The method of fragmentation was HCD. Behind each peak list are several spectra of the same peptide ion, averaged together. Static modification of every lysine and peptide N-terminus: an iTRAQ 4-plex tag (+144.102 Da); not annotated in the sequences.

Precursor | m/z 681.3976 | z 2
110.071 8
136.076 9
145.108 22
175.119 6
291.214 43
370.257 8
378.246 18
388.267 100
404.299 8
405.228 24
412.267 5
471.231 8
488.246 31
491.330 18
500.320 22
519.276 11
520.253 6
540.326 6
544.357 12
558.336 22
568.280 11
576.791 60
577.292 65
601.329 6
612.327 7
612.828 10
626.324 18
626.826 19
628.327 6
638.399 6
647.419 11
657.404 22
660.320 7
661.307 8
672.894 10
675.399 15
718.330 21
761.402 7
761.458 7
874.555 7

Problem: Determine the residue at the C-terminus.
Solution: Lysine [K].

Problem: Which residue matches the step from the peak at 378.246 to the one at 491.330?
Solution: The gap equals 113.084 and corresponds to leucine or isoleucine (L/I), which has a residue mass of 113.084.

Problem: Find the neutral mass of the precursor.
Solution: 1360.781 Da, the result of (m/z minus 1.00728) times 2.

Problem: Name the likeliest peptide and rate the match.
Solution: EVDLNGVLSK
Posterior probability: 0.99

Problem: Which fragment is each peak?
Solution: 291.214 y1 | 378.246 y2 | 491.330 y3 | 647.419 y5 | 761.458 y6 | 488.246 b3 | 601.329 b4 | 145.108 intact tag

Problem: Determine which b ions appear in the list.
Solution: b3 and b4.

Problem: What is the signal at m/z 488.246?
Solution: m/z 488.246 corresponds to b3, i.e. the first 3 residues (EVD), charge 1+.